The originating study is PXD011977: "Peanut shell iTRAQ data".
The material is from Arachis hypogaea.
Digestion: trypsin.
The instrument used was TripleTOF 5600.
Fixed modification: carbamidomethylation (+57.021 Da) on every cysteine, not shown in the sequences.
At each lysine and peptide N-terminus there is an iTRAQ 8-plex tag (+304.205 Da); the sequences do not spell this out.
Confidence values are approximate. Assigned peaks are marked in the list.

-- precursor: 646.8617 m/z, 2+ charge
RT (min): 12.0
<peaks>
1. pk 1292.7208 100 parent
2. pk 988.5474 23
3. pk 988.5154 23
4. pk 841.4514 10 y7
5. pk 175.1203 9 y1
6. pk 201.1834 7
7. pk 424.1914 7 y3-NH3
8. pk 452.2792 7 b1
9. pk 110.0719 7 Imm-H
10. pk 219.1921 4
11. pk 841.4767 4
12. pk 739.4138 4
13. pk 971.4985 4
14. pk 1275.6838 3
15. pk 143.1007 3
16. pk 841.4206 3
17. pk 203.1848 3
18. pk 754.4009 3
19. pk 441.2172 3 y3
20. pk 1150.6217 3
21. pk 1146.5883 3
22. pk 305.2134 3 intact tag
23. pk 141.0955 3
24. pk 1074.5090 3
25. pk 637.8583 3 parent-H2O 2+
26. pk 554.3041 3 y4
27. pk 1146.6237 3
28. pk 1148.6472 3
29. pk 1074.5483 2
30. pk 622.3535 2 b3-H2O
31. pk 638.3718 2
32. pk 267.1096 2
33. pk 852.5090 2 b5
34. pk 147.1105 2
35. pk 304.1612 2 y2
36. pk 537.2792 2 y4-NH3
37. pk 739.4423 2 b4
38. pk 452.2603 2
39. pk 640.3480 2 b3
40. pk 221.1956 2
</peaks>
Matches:
#1 FSTVIHER (0.99)
Monoisotopic mass: 1291.7191 Da; Error: -8.0 ppm; Matched intensity: 59%; Bond coverage: 6 of 7; Residues the ladder does not order: S2-T3